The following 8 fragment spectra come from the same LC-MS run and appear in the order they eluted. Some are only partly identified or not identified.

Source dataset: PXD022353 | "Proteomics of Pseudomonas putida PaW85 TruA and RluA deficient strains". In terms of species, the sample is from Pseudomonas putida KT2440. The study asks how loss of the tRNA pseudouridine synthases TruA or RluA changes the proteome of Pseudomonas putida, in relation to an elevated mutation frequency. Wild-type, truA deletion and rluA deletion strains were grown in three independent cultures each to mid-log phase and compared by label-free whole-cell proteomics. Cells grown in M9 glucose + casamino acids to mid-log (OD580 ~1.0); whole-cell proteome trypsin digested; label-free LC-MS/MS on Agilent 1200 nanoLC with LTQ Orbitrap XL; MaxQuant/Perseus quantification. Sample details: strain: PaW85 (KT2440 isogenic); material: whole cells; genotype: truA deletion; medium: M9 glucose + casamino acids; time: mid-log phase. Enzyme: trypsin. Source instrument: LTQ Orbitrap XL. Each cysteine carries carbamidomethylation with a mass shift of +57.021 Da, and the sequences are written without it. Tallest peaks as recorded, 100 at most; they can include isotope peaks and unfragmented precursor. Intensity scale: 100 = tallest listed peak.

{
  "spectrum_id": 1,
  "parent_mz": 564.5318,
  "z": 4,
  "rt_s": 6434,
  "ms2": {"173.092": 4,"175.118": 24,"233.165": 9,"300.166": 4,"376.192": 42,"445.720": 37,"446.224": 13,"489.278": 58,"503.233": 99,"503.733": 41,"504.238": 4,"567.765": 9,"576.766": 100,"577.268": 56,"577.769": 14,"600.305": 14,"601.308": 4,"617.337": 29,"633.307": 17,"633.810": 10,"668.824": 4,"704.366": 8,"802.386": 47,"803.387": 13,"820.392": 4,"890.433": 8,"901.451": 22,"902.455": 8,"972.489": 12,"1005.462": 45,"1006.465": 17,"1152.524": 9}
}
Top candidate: EAPLHASNVAIFN[Deamidated]GETNKADR (highly likely)
PTMs: deamidation on N13
Bonds covered: 9 of 20
Observed mass: 2254.098 Da
Explained peaks: 576.766 y10++; 503.233 y9++; 489.278 y4; 577.268 y10++ isotope; 802.386 b8-H2O; 1005.462 y9; 503.733 y9++ isotope; 445.720 y8++; 175.118 y1; 901.451 b9-H2O; 633.307 y11++; 1006.465 y9 isotope; 577.769 y10++ 2nd isotope; 446.224 y8++ isotope; 803.387 b8-H2O isotope; 972.489 b10-H2O; 633.810 y11++ isotope; 1152.524 y10; 567.765 y10-H2O++; 890.433 y8; 902.455 b9-H2O isotope; 704.366 y6; 173.092 a2; 668.824 y12++; 820.392 b8; 504.238 y9++ 2nd isotope

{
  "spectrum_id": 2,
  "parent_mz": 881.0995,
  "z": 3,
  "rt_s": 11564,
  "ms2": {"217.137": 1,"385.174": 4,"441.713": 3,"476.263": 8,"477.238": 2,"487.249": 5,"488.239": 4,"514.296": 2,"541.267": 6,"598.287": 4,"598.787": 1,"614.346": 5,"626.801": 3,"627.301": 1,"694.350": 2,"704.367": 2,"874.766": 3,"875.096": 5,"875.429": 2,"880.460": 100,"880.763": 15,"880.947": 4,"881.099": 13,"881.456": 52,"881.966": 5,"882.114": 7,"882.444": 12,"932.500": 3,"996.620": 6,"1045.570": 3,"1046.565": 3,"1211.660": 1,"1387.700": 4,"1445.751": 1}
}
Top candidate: TGREMGHLAQNGPGGMLEVLDGFPR selected as M+2 (highly likely)
PTMs: none
Bonds covered: 10 of 24
Observed mass: 2640.277 Da (M+2 peak)
Explained peaks: 476.263 y4; 541.267 b10++; 875.096 precursor-NH3+++ isotope; 385.174 b7++; 1387.700 y13; 598.287 b11++; 874.766 precursor-NH3+++; 626.801 b12++; 1046.565 y9 isotope; 441.713 b8++; 932.500 y8; 1045.570 y9; 875.429 precursor-NH3+++ 2nd isotope; 477.238 b9++; 704.367 y6; 694.350 y13++; 627.301 b12++ isotope; 598.787 b11++ isotope

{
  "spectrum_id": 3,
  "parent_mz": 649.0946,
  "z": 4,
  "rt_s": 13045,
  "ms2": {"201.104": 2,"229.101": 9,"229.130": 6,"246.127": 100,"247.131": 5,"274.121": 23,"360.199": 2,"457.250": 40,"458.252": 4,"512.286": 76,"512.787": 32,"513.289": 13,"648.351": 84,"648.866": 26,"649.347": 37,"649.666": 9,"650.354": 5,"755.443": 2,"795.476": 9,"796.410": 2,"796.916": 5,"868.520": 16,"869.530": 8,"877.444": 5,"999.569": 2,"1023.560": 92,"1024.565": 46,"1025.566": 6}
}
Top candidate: ATVLRDVLMPVWHDLASGTAPGQR selected as M+3 (about even)
Observed mass: 2592.349 Da (M+3 peak)
Explained peaks: 457.250 y4; 868.520 b8; 869.530 b8 isotope; 229.130 y4++; 796.916 y15++ isotope; 458.252 y4 isotope; 999.569 b9; 360.199 y3; 796.410 y15++; 755.443 b7

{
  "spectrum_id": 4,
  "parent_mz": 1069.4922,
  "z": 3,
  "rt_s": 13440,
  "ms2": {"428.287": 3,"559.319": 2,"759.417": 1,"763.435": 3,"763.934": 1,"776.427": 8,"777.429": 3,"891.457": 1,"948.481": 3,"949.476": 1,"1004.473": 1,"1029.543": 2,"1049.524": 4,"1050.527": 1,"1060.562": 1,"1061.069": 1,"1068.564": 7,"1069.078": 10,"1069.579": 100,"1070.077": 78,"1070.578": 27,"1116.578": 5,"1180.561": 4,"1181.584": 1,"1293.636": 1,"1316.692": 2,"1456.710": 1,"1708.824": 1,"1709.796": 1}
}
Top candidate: FEEEIAERPEVMECYLMTGDPDYLLR selected as M+1 (highly likely)
PTMs: only the fixed ones
Bonds covered: 8 of 25
Observed mass: 3205.455 Da (M+1 peak)
Explained peaks: 776.427 y6; 1180.561 y10; 1049.524 y9; 948.481 y8; 777.429 y6 isotope; 1050.527 y9 isotope; 1293.636 y11; 1004.473 b8; 891.457 y7; 1456.710 y12

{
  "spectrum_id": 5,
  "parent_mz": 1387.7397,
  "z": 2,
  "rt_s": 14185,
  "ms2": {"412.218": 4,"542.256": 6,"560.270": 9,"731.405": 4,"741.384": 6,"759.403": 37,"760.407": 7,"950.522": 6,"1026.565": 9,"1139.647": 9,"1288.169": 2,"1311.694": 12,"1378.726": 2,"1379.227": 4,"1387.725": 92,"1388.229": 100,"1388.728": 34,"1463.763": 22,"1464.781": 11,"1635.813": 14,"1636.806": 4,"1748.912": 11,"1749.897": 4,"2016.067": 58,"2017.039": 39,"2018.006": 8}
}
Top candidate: KAPDFTVPAVLGN[Deamidated]GEIVDSFNLASAIK (highly likely)
PTMs: deamidation on N13
Bonds covered: 7 of 26
Observed mass: 2773.465 Da
Explained peaks: 1388.229 precursor++ isotope; 1387.725 precursor++; 2016.067 y20; 759.403 b7; 1388.728 precursor++ 2nd isotope; 1463.763 y14; 1635.813 y16; 1311.694 b13; 1748.912 y17; 560.270 int(PDFTV); 1026.565 b10; 1139.647 b11; 760.407 b7 isotope; 950.522 y9; 741.384 b7-H2O; 542.256 b5-NH3; 412.218 b4; 1636.806 y16 isotope; 731.405 a7; 1379.227 precursor-NH3++; 1378.726 precursor-H2O++; 1288.169 y25++

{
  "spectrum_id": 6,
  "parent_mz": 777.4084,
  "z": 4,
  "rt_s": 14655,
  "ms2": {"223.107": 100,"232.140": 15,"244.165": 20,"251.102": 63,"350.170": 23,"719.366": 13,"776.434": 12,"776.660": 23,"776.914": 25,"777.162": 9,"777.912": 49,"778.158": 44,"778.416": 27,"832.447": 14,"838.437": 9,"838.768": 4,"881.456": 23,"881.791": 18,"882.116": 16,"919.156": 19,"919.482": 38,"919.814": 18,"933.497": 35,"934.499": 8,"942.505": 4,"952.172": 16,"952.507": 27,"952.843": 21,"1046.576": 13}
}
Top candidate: SYVLEWIGERPLIDYSHLTLTLASDGR selected as M+2 (highly likely)
PTMs: none
Bonds covered: 9 of 26
Observed mass: 3105.604 Da (M+2 peak)
Explained peaks: 223.107 a2; 251.102 b2; 933.497 y9; 952.507 y25+++ isotope; 881.456 y23+++; 350.170 b3; 952.843 y25+++ 2nd isotope; 919.156 y24+++; 881.791 y23+++ isotope; 952.172 y25+++; 232.140 y2; 832.447 y8; 1046.576 y10; 719.366 y7; 838.437 y22+++; 934.499 y9 isotope; 838.768 y22+++ isotope

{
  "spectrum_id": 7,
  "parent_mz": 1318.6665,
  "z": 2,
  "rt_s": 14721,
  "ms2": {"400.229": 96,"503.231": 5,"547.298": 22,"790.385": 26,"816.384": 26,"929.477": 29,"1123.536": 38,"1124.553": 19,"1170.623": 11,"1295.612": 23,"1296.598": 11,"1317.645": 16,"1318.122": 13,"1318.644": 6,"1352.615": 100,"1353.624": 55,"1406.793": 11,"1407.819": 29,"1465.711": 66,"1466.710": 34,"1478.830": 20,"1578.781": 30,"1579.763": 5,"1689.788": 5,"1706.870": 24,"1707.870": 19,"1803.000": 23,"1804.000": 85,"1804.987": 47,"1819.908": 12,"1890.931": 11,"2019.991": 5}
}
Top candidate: ATQMALEAIQILGGN[Deamidated]GYINEFPAGR selected as M+1 (highly likely)
PTMs: deamidation on N15
Bonds covered: 13 of 24
Observed mass: 2635.318 Da (M+1 peak)
Explained peaks: 1352.615 y13; 400.229 y4; 1465.711 y14; 1353.624 y13 isotope; 1123.536 y10; 1466.710 y14 isotope; 1578.781 y15; 929.477 b9; 816.384 b8; 790.385 y7; 1706.870 y16; 1295.612 y12; 547.298 y5; 1707.870 y16 isotope; 1819.908 y17; 1170.623 b11; 1890.931 y18; 2019.991 y19; 503.231 b5; 1689.788 y16-NH3

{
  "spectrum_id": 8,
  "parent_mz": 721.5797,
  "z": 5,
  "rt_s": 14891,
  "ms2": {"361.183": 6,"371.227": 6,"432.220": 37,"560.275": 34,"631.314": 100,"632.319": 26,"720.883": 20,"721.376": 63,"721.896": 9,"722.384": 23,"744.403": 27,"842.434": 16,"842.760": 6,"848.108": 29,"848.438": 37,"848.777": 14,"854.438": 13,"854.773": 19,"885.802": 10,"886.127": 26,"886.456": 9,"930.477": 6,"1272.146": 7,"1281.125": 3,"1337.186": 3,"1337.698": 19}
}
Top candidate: EKLAAYQLLSAYINHSIRNDATSIWIAQAEGR selected as M+1 (about even); alternatively EKLAAYQLLSAYINHSIRN[Deamidated]DATSIWIAQAEGR (less likely); alternatively EKLAAYQLLSAYIN[Deamidated]HSIRNDATSIWIAQAEGR (less likely)
Observed mass: 3602.862 Da (M+1 peak)
Explained peaks under the best match: 631.314 y6; 721.376 precursor^5; 432.220 y4; 560.275 y5; 744.403 y7; 632.319 y6 isotope; 1337.698 b24++ isotope; 1272.146 b23-NH3++; 371.227 b3; 930.477 y8; 361.183 y3; 1337.186 b24++